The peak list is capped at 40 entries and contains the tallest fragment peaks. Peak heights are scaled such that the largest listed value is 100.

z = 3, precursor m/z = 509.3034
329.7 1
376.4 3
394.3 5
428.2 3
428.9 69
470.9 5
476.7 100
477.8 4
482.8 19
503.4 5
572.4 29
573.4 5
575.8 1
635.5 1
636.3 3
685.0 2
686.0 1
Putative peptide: [+229.1629]-K[+229.1629]AES[+79.9663]PVK[+229.1629] (prob. 99%)
Mods: a TMT 6/10/11-plex tag on the N-terminus, a TMT 6/10/11-plex tag on K1, phosphorylation on S4 and a TMT 6/10/11-plex tag on K7
Calculated mass: 1524.8885 Da
Error: -0.1 ppm
Bonds covered: 3 of 6
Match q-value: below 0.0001
Protein's organism: Mus musculus
Residues the ladder does not order: K1-E3, P5-V6
Assigned peaks: 376.4 = y1; 394.3 = b3++; 428.9 = b4-H3PO4++; 476.7 = prec-H3PO4+++; 503.4 = prec-H2O+++; 572.4 = y3; 573.4 = y3 isotope

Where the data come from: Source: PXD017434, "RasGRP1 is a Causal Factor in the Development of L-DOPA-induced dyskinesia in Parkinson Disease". This one is from Mus musculus. The sample: material: striatum; treatment: L-DOPA; extract: phosphopeptide enrichment (Fe-NTA). Proteins were subjected to digestion with trypsin. The mass spectrometer used was Orbitrap Fusion, with CID as the fragmentation method. Expect fragment mass errors of up to 0.5 m/z.